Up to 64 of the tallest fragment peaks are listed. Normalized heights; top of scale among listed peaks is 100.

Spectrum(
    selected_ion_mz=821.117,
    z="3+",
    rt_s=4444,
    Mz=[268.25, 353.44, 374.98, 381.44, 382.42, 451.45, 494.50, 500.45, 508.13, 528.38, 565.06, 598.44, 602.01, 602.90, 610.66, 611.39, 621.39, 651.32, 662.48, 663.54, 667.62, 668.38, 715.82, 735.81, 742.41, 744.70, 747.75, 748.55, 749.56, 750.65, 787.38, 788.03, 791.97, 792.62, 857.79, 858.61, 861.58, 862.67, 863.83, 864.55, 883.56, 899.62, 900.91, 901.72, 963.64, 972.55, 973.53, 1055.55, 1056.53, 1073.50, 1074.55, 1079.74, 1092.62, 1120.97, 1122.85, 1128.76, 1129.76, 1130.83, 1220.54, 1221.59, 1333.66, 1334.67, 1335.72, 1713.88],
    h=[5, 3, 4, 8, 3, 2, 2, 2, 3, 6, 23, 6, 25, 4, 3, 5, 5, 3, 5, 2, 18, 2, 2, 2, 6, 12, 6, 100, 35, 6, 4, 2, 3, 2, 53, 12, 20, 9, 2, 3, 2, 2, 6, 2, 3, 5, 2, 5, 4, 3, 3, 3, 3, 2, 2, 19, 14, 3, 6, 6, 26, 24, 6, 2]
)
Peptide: (itraq8)-SSGDYSATFLPGLIPAEK(itraq8)
P(correct): 99%
Formula: C98[13C]14H177N25[15N]2O34
Calculated monoisotopic mass: 2460.3362 Da
Share of listed intensity explained: 76%
Bond coverage: 10 of 17
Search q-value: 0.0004
Observed mass: 2460.329 Da
Residues the ladder does not order: S1-G3, Y5-A7, P15-K18
Fragment assignments:
748.55 y4
374.98 y4²⁺
861.58 y5
1128.76 y8
565.06 y8²⁺
621.39 y9²⁺
963.64 y15²⁺
651.32 b4
972.55 b7
1073.50 b8
1220.54 b9
1333.66 b10
667.62 b10²⁺
715.82 b11²⁺
744.70 b12²⁺
1713.88 b14
857.79 b14²⁺
1055.55 b8-H2O
602.01 b9-H2O²⁺
791.97 b13-H2O²⁺
749.56 y4+i
862.67 y5+i
973.53 b7+i
1056.53 b8-H2O+i
1129.76 y8+i
1221.59 b9+i
1334.67 b10+i

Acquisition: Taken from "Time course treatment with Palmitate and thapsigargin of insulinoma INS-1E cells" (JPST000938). Sample: Rattus rattus. Conditions of this sample: material: INS-1E insulinoma cells; strain: INS-1E. Enzyme: trypsin. The peptide ions were fragmented by CID; the mass spectrometer was LTQ Orbitrap Velos. Fragments were measured at unit resolution, so match them within 0.5 m/z.